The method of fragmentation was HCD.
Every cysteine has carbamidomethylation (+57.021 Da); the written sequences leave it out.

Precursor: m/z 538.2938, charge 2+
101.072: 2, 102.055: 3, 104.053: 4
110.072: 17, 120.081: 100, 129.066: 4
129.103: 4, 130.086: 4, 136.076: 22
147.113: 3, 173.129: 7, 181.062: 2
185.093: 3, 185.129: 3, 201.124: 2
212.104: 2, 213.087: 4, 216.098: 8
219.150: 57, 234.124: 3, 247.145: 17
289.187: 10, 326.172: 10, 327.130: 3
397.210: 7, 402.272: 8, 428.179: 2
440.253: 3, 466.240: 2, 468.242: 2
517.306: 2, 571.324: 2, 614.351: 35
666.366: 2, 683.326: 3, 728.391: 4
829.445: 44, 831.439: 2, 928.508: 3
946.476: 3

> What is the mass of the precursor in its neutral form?
That works out to 1074.573 Da: (m/z − 1.00728) × 2.

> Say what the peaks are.
mz,ion
147.113,y1
289.187,y3
402.272,y4
517.306,y5
614.351,y6
728.391,y7
829.445,y8
928.508,y9
247.145,b2
129.103,y1-H2O
130.086,y1-NH3
201.124,y2-NH3
219.150,a2
185.093,internal PD-CO
185.129,internal IA
212.104,internal NP
213.087,internal PD
216.098,internal TN
326.172,internal PDI
327.130,internal NPD
397.210,internal PDIA
428.179,internal TNPD
120.081,F immonium

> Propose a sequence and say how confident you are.
FVTNPDIAAK
Probability correct: 99%

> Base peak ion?
The ion F immonium accounts for m/z 120.081: the immonium ion of phenylalanine.

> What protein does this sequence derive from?
Small subunit processome component 20 homolog (UTP20, O75691), residues 2735 to 2744.

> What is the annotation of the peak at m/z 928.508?
Identity of m/z 928.508: y9 - the last 9 residues (VTNPDIAAK), charge 1+.